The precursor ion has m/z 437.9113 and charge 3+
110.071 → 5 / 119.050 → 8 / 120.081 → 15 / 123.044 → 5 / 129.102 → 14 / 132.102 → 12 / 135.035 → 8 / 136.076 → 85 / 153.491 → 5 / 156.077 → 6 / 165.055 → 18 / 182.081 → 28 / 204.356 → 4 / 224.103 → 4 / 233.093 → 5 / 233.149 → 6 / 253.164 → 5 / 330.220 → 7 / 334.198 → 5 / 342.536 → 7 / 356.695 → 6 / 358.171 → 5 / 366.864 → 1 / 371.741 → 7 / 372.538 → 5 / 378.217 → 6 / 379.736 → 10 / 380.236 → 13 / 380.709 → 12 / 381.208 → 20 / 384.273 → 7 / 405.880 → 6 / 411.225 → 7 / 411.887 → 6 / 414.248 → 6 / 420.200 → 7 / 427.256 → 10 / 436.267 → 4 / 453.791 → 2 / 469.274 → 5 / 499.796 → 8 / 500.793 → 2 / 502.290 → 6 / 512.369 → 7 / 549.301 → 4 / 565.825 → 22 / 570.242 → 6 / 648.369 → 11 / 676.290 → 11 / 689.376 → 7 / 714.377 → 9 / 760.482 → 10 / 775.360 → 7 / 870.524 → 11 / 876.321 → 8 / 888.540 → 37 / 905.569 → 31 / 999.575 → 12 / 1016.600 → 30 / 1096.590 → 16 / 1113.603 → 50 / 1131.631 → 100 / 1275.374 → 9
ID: RKVKFTQQNY (prob. 99%)
Molecular formula: C59H94N18O16
Calculated mass: 1310.7095 Da
Bonds covered: 7 of 9
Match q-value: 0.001
Neutral mass: 1310.712 Da
Order not fixed by the main ion series: R1-V3
What each peak is:
110.071 → 5 <unassigned> / 119.050 → 8 <unassigned> / 120.081 → 15 <imm. F> / 123.044 → 5 <unassigned> / 129.102 → 14 <unassigned> / 132.102 → 12 <unassigned> / 135.035 → 8 <unassigned> / 136.076 → 85 <imm. Y> / 153.491 → 5 <unassigned> / 156.077 → 6 <unassigned> / 165.055 → 18 <unassigned> / 182.081 → 28 <y1> / 204.356 → 4 <unassigned> / 224.103 → 4 <unassigned> / 233.093 → 5 <unassigned> / 233.149 → 6 <unassigned> / 253.164 → 5 <unassigned> / 330.220 → 7 <b5++> / 334.198 → 5 <unassigned> / 342.536 → 7 <unassigned> / 356.695 → 6 <unassigned> / 358.171 → 5 <int TQQ> / 366.864 → 1 <unassigned> / 371.741 → 7 <b6-H2O++> / 372.538 → 5 <unassigned> / 378.217 → 6 <unassigned> / 379.736 → 10 <unassigned> / 380.236 → 13 <unassigned> / 380.709 → 12 <unassigned> / 381.208 → 20 <unassigned> / 384.273 → 7 <b3> / 405.880 → 6 <unassigned> / 411.225 → 7 <unassigned> / 411.887 → 6 <unassigned> / 414.248 → 6 <unassigned> / 420.200 → 7 <unassigned> / 427.256 → 10 <unassigned> / 436.267 → 4 <unassigned> / 453.791 → 2 <unassigned> / 469.274 → 5 <unassigned> / 499.796 → 8 <b8-H2O++> / 500.793 → 2 <unassigned> / 502.290 → 6 <unassigned> / 512.369 → 7 <b4> / 549.301 → 4 <unassigned> / 565.825 → 22 <b9++> / 570.242 → 6 <unassigned> / 648.369 → 11 <unassigned> / 676.290 → 11 <unassigned> / 689.376 → 7 <unassigned> / 714.377 → 9 <unassigned> / 760.482 → 10 <b6> / 775.360 → 7 <unassigned> / 870.524 → 11 <b7-H2O> / 876.321 → 8 <unassigned> / 888.540 → 37 <b7> / 905.569 → 31 <unassigned> / 999.575 → 12 <b8-NH3> / 1016.600 → 30 <b8> / 1096.590 → 16 <unassigned> / 1113.603 → 50 <unassigned> / 1131.631 → 100 <unassigned> / 1275.374 → 9 <unassigned>

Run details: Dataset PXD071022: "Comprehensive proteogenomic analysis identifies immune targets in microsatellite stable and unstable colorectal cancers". In terms of species, the sample is from Homo sapiens. Experimental condition: material: primary tumor tissue (colon); clinical group: colorectal adenocarcinoma; extract: HLA class I peptides (W6/32 immunoprecipitation). The peptides under study were measured in the absence of a protease digestion step. The instrument used was Orbitrap Ascend.